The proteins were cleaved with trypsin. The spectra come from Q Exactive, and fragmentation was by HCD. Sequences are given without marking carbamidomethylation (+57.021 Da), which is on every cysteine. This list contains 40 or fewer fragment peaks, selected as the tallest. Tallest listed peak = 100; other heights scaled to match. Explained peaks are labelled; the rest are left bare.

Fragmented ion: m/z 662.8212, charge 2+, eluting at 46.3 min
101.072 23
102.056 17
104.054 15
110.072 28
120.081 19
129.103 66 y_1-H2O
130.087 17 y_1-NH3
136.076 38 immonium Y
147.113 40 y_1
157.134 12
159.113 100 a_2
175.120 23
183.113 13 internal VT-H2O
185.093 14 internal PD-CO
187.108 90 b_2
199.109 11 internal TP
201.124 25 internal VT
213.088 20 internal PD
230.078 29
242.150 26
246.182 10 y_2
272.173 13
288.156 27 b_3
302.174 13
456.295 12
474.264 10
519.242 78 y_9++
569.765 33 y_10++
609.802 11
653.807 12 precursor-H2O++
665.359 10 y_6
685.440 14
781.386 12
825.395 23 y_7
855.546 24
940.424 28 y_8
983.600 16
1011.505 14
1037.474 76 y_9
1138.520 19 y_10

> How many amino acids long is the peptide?
Residues: 12.

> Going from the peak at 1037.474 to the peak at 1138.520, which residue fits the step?
Here the gap is 101.046, a match for threonine (T) with its residue mass of 101.048.

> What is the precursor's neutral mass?
1323.628 Da, obtained as 2 × (m/z − 1.00728).

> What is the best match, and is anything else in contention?
SVTPDCANAYVK
ID confidence: 0.99
Alternatives: none

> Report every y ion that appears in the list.
y1, y2, y6, y7, y8, y9 and y10.

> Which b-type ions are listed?
b2 and b3.